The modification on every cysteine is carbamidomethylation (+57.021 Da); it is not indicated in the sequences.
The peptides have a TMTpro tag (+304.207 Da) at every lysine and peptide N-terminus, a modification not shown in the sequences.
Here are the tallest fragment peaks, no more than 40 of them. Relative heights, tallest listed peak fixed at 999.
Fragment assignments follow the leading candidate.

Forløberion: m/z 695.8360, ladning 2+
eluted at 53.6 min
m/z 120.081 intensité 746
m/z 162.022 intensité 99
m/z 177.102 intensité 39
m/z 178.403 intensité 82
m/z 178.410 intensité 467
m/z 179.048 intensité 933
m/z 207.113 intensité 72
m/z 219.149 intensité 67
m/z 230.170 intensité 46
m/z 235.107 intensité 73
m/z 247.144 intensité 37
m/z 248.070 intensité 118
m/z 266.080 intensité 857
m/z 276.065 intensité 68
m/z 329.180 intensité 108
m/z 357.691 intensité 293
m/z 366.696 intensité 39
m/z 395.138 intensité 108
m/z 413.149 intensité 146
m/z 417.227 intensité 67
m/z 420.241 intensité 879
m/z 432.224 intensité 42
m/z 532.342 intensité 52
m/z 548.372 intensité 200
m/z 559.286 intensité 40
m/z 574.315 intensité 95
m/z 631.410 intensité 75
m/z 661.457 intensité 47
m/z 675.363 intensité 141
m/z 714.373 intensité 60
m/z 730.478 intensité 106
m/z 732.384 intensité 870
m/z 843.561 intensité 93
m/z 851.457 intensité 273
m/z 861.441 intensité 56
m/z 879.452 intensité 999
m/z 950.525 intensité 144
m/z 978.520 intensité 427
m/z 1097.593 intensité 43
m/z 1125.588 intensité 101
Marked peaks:
* 120.08 = Imm-F
* 179.05 = y1
* 207.11 = FS-CO internal
* 219.15 = FV-CO internal
* 235.11 = FS internal
* 247.14 = FV internal
* 248.07 = y2-H2O
* 266.08 = y2
* 395.14 = y3-H2O
* 413.15 = y3
* 420.24 = b1
* 559.29 = PGTGFV internal
* 574.32 = b3
* 675.36 = b4
* 714.37 = b5-H2O
* 732.38 = b5
* 851.46 = a6
* 861.44 = b6-H2O
* 879.45 = b6
* 950.53 = a7
* 978.52 = b7
* 1097.59 = a8
* 1125.59 = b8
Putative peptide: DPGTGFVFSC
Posterior probability: 99%
Precursor error: +1.1 ppm
Matched intensity: 79%
Protein: Paladin (PALD1, Q9ULE6)
Location: 652-661
Protein's organism: Homo sapiens
Measured neutral mass: 1389.657 Da
Order taken from the database: P2-G3

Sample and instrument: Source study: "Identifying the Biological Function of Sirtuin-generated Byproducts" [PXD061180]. The sample was obtained from Homo sapiens. Conditions of this sample: strain: HCT116; material: cell lysate; extract: soluble fraction after 48-58 °C heat gradient; multiplexed treatments: water control, O-acetyl-ADP-ribose, ADP-ribose, nicotinamide, NAD, AMP (1 mM each). For digestion, trypsin was used. Mass spectrometer Orbitrap Fusion Lumos, fragmentation HCD.